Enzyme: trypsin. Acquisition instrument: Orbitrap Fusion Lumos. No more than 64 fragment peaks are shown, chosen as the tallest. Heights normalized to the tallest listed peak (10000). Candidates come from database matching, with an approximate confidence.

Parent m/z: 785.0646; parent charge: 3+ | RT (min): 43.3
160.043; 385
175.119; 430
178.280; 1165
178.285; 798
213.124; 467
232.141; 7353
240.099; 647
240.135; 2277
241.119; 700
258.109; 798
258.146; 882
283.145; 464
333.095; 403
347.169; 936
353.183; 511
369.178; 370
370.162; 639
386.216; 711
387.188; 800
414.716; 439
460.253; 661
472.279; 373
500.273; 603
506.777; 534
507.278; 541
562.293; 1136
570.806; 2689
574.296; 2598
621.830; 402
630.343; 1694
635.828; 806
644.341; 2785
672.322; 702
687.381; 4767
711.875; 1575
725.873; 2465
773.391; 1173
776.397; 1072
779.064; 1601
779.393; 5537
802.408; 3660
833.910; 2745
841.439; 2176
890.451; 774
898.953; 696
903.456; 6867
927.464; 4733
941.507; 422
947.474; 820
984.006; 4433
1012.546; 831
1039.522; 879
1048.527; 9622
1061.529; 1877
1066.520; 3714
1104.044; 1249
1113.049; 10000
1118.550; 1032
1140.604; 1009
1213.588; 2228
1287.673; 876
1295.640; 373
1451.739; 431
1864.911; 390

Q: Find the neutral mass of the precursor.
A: 2352.172 Da, i.e. (m/z − 1.00728) × 3.

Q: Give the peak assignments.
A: y1 +R 175.119, y2 +G 232.141, y3 +D 347.169, y4 +I 460.253, y5 +N 574.296, y6 +L 687.381, y7 +D 802.408, y8 +T 903.456, y9 +Y 1066.520, y10 +F 1213.588, y14^2 841.439, y15^2 +D 898.953, y16^2 +G 927.464, y17^2 +L 984.006, y18^2 +E 1048.527, y19^2 +E 1113.049, b2 +KE 258.146, b3 +E 387.188, b4 +L 500.273, b6 +GD 672.322, b7^2 +R 414.716, b8 +I 941.507, b9 +A 1012.546, b9^2 506.777, b10 +Q 1140.604, b10^2 570.806, b11 +F 1287.673, b11^2 644.341, b12^2 +Y 725.873, b13^2 +T 776.397, b14^2 +D 833.910, b15^2 +L 890.451, b16^2 +N 947.474, b18^2 +ID 1061.529, y18-H2O^2 1039.522, y19-H2O^2 1104.044, b2-H2O 240.135, b2-NH3 241.119, b3-H2O 369.178, b3-NH3 370.162, b10-NH3^2 562.293, b11-NH3^2 635.828, a4 472.279, precursor-H2O^3 779.064, precursor-NH3^3 779.393, b9^2 iso1 507.278

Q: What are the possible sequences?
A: KEELGDRIAQFYTDLNIDGR
Posterior probability: 0.99

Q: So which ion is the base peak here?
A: The annotation at m/z 1113.049 is y19^2, which stands for the last 19 residues (EELGDRIAQFYTDLNIDGR), charge 2+.